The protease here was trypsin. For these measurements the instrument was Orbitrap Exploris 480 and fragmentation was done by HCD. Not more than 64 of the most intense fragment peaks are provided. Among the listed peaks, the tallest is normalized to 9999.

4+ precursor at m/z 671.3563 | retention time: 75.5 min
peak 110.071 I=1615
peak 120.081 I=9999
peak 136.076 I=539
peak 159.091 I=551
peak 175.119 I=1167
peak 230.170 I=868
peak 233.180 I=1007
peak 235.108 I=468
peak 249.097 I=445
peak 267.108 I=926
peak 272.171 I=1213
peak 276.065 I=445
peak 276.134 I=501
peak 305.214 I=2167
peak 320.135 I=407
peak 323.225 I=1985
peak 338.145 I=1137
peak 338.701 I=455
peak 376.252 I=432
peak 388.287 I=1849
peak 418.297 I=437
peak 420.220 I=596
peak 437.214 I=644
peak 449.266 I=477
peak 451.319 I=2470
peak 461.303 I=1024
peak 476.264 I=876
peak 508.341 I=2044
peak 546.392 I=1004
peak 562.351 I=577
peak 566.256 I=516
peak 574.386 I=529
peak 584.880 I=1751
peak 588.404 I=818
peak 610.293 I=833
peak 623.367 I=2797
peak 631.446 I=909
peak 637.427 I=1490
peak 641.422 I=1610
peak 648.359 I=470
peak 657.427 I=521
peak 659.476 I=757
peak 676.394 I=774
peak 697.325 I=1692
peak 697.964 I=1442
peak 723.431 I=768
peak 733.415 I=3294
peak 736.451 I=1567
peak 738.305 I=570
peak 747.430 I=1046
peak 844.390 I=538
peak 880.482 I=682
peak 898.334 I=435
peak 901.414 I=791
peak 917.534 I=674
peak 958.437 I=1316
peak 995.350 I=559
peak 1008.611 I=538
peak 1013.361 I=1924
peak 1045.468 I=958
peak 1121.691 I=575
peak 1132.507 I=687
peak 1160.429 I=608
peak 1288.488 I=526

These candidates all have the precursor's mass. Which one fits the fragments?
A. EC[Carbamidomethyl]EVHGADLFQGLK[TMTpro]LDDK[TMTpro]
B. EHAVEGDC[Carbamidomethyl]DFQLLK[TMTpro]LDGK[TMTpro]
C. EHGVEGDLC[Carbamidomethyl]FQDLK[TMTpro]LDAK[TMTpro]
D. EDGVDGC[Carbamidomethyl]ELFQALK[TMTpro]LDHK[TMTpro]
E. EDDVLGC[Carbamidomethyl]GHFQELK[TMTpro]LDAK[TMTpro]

B; EHAVEGDC[Carbamidomethyl]DFQLLK[TMTpro]LDGK[TMTpro]. Number of matched b and y ions: 2 for A, 16 for B, 2 for C, 1 for D and 1 for E.

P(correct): 0.99
Peak assignments: H immonium (110.07), F immonium (120.08), b2-H2O (249.10), b2 (267.11), internal DC[Carbamidomethyl] (276.07), internal FQ (276.13), intact tag (305.21), b3-H2O (320.14), b3 (338.15), b4 (437.21), y1 (451.32), y2 (508.34), internal LK[TMTpro] (546.39), b5 (566.26), y5(2+) (584.88), y3 (623.37), y6(2+) (641.42), internal LLK[TMTpro] (659.48), y7(2+) (697.96), y4 (736.45), b7 (738.31), b8 (898.33), b9-H2O (995.35), b9 (1013.36), b10 (1160.43), b11 (1288.49)